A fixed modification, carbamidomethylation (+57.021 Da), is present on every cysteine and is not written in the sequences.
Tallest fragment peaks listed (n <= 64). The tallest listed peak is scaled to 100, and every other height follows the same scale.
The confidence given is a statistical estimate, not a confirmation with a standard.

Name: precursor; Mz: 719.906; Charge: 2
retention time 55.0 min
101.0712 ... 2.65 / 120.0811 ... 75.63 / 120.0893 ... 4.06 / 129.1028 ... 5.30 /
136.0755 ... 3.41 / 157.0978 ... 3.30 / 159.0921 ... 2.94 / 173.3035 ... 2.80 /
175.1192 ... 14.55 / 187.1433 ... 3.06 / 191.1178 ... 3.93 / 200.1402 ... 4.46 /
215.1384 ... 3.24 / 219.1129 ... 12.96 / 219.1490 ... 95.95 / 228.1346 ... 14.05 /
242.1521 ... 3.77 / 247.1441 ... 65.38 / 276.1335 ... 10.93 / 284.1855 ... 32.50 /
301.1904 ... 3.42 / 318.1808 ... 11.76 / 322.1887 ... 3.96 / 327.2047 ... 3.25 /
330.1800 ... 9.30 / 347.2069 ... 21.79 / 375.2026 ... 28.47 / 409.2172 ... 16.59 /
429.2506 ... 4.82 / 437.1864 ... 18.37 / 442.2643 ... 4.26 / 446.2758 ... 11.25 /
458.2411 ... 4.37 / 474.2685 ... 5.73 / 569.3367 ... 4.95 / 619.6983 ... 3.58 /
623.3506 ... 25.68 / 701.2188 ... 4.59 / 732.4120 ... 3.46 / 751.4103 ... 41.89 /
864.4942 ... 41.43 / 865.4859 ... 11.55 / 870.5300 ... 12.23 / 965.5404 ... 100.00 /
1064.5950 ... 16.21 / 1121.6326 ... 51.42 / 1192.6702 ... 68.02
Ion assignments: immonium Q 101.0712, immonium F 120.0811, int GV-CO 129.1028, int GV 157.0978, y1 175.1192, int TL-CO 187.1433, int FA-CO 191.1178, int TL 215.1384, int FA 219.1129, a2 219.1490, int AGV 228.1346, int LQ 242.1521, b2 247.1441, int FAG 276.1335, b3 318.1808, y2 322.1887, a4 347.2069, b4 375.2026, y3 409.2172, int VTLQ 442.2643, a5 446.2758, b5 474.2685, y5 623.3506, y6 751.4103, y7 864.4942, y8 965.5404, y10 1121.6326, y11 1192.6702
Candidate sequences:
1. VFAGVTLQTLSFR (prob. 99%)
Modifications: none; Elemental formula: C67H107N17O18; Calculated monoisotopic mass: 1437.7980 Da; Backbone bonds with an ion: 10 of 12; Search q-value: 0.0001; Stretches of unproven order: V1-F2, T9-L10

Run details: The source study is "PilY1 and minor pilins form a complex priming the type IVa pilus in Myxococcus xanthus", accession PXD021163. Source species: Myxococcus xanthus DK 1622. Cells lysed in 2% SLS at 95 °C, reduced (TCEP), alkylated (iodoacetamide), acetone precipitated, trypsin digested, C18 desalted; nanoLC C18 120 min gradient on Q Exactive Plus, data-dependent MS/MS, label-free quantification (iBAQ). Experimental condition: strain: DK1622 derivative. Peptides were generated by digestion with trypsin.